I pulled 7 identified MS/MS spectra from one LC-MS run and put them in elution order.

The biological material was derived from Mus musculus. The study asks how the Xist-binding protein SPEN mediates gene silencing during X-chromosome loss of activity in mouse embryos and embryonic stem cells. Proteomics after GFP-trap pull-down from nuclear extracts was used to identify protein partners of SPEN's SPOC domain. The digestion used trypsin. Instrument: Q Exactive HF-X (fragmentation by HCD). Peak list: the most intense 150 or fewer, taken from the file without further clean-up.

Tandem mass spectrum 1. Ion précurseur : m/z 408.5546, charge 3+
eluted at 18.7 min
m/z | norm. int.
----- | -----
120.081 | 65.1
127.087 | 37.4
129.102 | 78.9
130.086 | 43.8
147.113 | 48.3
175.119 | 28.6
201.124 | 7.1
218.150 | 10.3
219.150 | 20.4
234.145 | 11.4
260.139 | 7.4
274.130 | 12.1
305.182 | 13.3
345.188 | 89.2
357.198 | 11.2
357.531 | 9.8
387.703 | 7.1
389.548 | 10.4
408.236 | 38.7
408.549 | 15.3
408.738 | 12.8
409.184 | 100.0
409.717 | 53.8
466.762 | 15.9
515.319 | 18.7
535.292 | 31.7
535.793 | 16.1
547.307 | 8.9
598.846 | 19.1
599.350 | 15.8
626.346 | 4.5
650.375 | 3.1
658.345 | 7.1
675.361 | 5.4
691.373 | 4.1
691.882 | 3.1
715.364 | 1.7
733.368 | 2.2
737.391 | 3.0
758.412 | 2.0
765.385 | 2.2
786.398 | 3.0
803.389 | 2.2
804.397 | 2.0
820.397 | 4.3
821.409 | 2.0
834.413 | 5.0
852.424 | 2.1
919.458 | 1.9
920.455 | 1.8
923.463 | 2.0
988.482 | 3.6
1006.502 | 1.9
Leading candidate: GPHVRADSVSAK
ID confidence: near certain, 99%
Also possible: none
Modifications: none
Backbone bonds with an ion: 9 of 11
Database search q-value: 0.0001
Observed mass: 1222.642 Da
Matched peaks: 147.113 = y1 | 218.150 = y2 | 305.182 = y3 | 466.762 = y9^2 | 535.292 = y10^2 | 357.198 = y10^3 | 389.548 = y11^3 | 547.307 = b5 | 733.368 = b7 | 820.397 = b8 | 919.458 = b9 | 1006.502 = b10 | 129.102 = y1-H2O | 130.086 = y1-NH3 | 201.124 = y2-NH3 | 274.130 = b3-H2O | 715.364 = b7-H2O | 803.389 = b8-NH3 | 988.482 = b10-H2O | 127.087 = a2 | 357.531 = y10^3 iso1 | 535.793 = y10^2 iso1 | 804.397 = b8-NH3 iso1 | 920.455 = b9 iso1

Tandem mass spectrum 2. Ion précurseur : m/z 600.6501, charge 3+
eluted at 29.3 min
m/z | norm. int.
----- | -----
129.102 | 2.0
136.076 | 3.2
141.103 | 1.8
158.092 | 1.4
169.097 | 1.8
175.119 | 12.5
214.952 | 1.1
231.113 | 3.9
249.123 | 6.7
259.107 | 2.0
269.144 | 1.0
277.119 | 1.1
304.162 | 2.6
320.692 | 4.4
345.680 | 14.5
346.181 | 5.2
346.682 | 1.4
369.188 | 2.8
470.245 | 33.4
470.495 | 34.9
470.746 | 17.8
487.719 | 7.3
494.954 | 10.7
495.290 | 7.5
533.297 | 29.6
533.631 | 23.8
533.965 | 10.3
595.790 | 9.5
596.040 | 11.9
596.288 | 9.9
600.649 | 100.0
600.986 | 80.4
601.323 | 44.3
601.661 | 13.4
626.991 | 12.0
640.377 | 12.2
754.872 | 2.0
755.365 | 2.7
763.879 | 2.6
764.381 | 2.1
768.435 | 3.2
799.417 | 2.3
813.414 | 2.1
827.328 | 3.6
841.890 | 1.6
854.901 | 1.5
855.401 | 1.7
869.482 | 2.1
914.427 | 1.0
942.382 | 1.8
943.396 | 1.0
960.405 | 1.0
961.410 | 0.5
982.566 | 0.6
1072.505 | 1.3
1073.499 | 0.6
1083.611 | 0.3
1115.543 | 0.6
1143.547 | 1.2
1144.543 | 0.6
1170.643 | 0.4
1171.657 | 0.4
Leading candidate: SDDRRSTLTGAPAPTVR
ID confidence: very likely, 90%
Also possible: none
Modifications: none
Backbone bonds with an ion: 10 of 16
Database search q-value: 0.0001
Observed mass: 1798.928 Da
Matched peaks: 175.119 = y1 | 640.377 = y6 | 320.692 = y6^2 | 768.435 = y8 | 869.482 = y9 | 982.566 = y10 | 1083.611 = y11 | 1170.643 = y12 | 494.954 = y14^3 | 533.297 = y15^3 | 763.879 = b15^2 | 813.414 = b16^2 | 158.092 = y1-NH3 | 914.427 = b8-NH3 | 1072.505 = b10-NH3 | 1143.547 = b11-NH3 | 754.872 = b15-H2O^2 | 755.365 = b15-NH3^2 | 600.649 = precursor^3 | 495.290 = y14^3 iso1 | 533.631 = y15^3 iso1 | 533.965 = y15^3 iso2 | 600.986 = precursor^3 iso1 | 601.323 = precursor^3 iso2 | 601.661 = precursor^3 iso3 | 764.381 = b15^2 iso1 | 1073.499 = b10-NH3 iso1 | 1144.543 = b11-NH3 iso1

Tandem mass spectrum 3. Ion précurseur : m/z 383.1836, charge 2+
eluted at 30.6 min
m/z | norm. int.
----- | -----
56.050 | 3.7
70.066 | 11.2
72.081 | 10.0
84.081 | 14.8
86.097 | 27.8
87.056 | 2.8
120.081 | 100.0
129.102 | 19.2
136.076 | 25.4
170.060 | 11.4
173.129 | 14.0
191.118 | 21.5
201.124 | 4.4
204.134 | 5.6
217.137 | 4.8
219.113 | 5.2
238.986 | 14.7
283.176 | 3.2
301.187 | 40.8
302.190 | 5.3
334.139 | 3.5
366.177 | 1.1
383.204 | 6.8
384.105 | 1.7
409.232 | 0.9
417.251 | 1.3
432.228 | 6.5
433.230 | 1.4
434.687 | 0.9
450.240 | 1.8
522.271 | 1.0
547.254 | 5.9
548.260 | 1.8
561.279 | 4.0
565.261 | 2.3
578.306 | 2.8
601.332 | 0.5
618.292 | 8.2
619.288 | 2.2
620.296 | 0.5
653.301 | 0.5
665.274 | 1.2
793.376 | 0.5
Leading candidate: FADMPGK
ID confidence: near certain, 99%
Also possible: none
Modifications: none
Backbone bonds with an ion: 5 of 6
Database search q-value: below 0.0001
Observed mass: 764.353 Da
Matched peaks: 204.134 = y2 | 301.187 = y3 | 432.228 = y4 | 547.254 = y5 | 618.292 = y6 | 219.113 = b2 | 334.139 = b3 | 129.102 = y1-H2O | 283.176 = y3-H2O | 191.118 = a2 | 70.066 = imm. P | 84.081 = imm. K-NH3 | 120.081 = imm. F | 302.190 = y3 iso1 | 433.230 = y4 iso1 | 548.260 = y5 iso1

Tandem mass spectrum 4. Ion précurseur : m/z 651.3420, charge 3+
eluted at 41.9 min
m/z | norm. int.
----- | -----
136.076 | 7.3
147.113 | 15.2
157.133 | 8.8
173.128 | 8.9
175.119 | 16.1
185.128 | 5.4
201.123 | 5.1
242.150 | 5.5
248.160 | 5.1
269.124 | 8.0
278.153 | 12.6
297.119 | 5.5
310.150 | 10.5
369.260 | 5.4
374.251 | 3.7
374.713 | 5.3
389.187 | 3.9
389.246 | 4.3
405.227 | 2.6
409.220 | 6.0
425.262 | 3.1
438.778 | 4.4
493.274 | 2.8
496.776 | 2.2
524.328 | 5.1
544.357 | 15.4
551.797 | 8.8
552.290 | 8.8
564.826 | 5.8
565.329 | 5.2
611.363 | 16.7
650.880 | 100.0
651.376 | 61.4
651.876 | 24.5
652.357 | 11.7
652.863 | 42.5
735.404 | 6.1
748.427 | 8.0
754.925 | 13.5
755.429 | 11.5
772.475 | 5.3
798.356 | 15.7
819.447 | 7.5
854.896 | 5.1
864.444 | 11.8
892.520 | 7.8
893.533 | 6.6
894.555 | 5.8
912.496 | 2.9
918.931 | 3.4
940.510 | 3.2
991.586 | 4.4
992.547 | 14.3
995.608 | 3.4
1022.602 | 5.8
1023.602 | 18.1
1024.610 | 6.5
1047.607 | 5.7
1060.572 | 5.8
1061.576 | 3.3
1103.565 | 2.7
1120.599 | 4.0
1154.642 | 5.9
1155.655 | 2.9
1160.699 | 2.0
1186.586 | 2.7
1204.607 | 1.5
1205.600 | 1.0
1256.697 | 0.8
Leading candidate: EGGAEGGPHLSVLHSVLHR
ID confidence: near certain, 99%
Also possible: none
Modifications: none
Backbone bonds with an ion: 9 of 18
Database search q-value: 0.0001
Observed mass: 1951.004 Da
Matched peaks: 175.119 = y1 | 425.262 = y3 | 524.328 = y4 | 611.363 = y5 | 748.427 = y6 | 374.713 = y6^2 | 1047.607 = y9 | 1160.699 = y10 | 754.925 = y14^2 | 819.447 = y15^2 | 1204.607 = b13 | 297.119 = b4-H2O | 1186.586 = b13-H2O | 405.227 = int GPHL | 755.429 = y14^2 iso1 | 1205.600 = b13 iso1

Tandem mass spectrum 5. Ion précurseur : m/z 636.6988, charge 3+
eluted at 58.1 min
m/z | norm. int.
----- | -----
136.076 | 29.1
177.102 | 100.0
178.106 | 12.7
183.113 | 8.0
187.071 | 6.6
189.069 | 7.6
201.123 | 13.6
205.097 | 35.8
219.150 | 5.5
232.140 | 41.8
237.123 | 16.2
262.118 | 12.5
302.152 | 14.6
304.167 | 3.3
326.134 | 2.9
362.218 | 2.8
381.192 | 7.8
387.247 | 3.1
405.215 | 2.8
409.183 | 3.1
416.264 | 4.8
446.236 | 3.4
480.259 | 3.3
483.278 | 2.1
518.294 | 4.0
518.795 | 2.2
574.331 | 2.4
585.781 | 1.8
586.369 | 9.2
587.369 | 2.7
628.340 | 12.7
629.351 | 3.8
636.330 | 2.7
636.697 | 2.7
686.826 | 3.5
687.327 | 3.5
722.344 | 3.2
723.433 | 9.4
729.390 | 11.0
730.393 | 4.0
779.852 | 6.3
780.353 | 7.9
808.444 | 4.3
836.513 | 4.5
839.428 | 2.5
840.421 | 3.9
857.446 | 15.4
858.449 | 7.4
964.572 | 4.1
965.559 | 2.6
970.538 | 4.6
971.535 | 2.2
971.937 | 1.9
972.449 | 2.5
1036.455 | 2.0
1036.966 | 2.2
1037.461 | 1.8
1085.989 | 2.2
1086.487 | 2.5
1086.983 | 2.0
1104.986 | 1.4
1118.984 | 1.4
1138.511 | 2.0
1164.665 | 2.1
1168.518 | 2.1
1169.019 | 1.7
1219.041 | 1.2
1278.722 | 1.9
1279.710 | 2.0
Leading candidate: KWTTLNSLQLHGLQLR
ID confidence: very likely, 90%
Also possible: none
Modifications: none
Backbone bonds with an ion: 6 of 15
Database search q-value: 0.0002
Observed mass: 1907.075 Da
Matched peaks: 416.264 = y3 | 586.369 = y5 | 723.433 = y6 | 362.218 = y6^2 | 836.513 = y7 | 964.572 = y8 | 1278.722 = y11 | 574.331 = y10-NH3^2 | 636.697 = precursor^3 | 587.369 = y5 iso1
Likely co-fragmented peptide: MGLIQTPDQLR, charge 2, m/z 636.34; its peaks: 189.069 = b2 | 302.152 = b3 | 628.340 = y5 | 729.390 = y6 | 857.446 = y7 | 970.538 = y8

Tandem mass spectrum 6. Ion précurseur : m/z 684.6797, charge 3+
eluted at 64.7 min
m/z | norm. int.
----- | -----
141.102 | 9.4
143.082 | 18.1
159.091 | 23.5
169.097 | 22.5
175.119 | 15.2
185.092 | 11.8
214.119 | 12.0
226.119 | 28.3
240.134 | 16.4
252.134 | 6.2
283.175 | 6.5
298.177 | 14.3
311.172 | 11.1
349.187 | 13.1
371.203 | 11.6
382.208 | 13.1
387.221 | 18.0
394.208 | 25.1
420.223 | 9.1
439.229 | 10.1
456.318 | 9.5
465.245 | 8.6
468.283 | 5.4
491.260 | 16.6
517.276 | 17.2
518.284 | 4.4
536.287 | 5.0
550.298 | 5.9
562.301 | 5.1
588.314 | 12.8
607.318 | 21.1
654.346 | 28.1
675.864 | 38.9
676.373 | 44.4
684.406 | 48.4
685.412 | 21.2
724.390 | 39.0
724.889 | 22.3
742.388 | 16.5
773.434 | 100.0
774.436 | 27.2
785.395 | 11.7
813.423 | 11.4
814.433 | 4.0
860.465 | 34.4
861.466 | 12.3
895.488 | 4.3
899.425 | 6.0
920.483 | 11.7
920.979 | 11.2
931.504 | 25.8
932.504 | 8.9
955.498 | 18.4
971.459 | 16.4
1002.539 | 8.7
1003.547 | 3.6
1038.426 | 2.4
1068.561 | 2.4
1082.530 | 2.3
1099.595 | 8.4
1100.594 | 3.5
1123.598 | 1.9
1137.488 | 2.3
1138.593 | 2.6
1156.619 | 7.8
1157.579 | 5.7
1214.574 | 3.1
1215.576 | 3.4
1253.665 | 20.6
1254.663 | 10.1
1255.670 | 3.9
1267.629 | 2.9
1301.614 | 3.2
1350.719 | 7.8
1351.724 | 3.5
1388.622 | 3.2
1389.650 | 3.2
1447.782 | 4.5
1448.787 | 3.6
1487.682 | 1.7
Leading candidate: SPLLGPVSSGWGEMPSVHSK
ID confidence: near certain, 99%
Also possible: none
Modifications: none
Backbone bonds with an ion: 13 of 19
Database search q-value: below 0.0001
Observed mass: 2051.017 Da
Matched peaks: 371.203 = y3 | 654.346 = y6 | 785.395 = y7 | 971.459 = y9 | 1214.574 = y11 | 1301.614 = y12 | 1388.622 = y13 | 1487.682 = y14 | 185.092 = b2 | 298.177 = b3 | 468.283 = b5 | 895.488 = b10 | 1138.593 = b12 | 1267.629 = b13 | 159.091 = imm. W | 1215.576 = y11 iso1
Likely co-fragmented peptide: AAAPAPQPPPGPAASPGSLLMR, charge 3, m/z 685.37; its peaks: 143.082 = b2 | 175.119 = y1 | 214.119 = b3 | 311.172 = b4 | 382.208 = b5 | 607.318 = b7 | 773.434 = y7 | 860.465 = y8 | 931.504 = y9 | 955.498 = b11 | 1002.539 = y10 | 1099.595 = y11 | 1156.619 = y12 | 1253.665 = y13 | 1350.719 = y14

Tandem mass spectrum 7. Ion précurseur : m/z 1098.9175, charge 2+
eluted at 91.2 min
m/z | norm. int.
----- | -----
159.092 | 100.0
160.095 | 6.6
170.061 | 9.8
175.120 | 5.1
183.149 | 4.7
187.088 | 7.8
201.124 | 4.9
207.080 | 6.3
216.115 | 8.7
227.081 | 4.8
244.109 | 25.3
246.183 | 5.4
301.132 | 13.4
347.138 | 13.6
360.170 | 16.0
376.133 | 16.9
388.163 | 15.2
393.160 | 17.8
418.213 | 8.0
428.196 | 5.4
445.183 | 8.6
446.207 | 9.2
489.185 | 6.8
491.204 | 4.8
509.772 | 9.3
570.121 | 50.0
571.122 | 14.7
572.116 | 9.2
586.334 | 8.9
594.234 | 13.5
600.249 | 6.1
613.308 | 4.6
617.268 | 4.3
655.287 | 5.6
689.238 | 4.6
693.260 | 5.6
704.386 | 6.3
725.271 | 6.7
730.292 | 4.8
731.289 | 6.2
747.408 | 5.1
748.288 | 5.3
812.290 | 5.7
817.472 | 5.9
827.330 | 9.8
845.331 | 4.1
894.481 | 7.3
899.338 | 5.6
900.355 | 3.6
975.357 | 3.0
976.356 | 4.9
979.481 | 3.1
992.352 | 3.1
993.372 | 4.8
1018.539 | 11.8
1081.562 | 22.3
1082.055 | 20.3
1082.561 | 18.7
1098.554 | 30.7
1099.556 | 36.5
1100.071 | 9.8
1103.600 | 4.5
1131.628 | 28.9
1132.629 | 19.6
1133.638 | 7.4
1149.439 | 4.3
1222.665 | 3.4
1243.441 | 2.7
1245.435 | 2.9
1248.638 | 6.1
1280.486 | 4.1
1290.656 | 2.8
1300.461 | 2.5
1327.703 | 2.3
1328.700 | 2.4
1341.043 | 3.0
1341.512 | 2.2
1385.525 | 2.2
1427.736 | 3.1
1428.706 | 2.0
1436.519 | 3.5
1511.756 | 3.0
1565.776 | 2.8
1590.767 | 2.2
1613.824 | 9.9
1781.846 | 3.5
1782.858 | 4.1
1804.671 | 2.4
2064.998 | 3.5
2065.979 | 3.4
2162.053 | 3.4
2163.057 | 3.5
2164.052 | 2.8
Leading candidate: ASMGVNGMGGMSSMSSMSGGWGM
ID confidence: very likely, 90%
Also possible: none
Modifications: none
Backbone bonds with an ion: 9 of 22
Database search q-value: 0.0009
Observed mass: 2195.820 Da
Matched peaks: 207.080 = y2 | 393.160 = y3 | 594.234 = y6 | 725.271 = y7 | 899.338 = y9 | 347.138 = b4 | 446.207 = b5 | 617.268 = b7 | 1385.525 = b15 | 1804.671 = b20 | 428.196 = b5-H2O | 600.249 = b7-NH3 | 730.292 = b8-H2O | 731.289 = b8-NH3 | 845.331 = b10-NH3 | 976.356 = b11-NH3 | 1149.439 = b13-H2O | 1280.486 = b14-H2O | 418.213 = a5 | 301.132 = int GGW | 388.163 = int SGGW | 159.092 = imm. W | 160.095 = imm. W iso1